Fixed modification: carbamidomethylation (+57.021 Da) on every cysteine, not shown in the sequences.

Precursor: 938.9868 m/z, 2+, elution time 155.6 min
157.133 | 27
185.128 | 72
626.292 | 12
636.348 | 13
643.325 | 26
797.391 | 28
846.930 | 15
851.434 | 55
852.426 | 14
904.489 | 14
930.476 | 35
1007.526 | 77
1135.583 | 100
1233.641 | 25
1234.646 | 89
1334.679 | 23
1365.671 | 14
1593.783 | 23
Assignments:
mz,ion
636.348,y5
851.434,y7 +SQ
1007.526,y9 +GV
1135.583,y10 +Q
1234.646,y11 +V
1365.671,y12 +M
1593.783,y14 +NN
797.391,y14²⁺
846.930,y15²⁺ +V
185.128,b2 +AL
643.325,b6
626.292,b6-NH3
852.426,b8-H2O
157.133,a2
930.476,prec-NH3²⁺
Shortlist:
1. ALVNNMVQGVSQGFERK	0.99
Mods: none
Monoisotopic mass: 1875.9625 Da
Backbone bonds with an ion: 8 of 16
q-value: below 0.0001
Protein's organism: Pseudomonas putida
Neutral mass: 1875.959 Da
Stretches of unproven order: A1-L2, G9-V10, S11-Q12, G13-K17

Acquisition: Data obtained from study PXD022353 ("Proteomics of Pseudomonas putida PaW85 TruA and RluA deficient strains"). Organism(s): Pseudomonas putida KT2440. Experimental condition: strain: PaW85 (KT2440 isogenic); material: whole cells; genotype: rluA deletion; medium: M9 glucose + casamino acids; time: mid-log phase. Proteins were proteolysed with trypsin. Spectrometer: LTQ Orbitrap XL.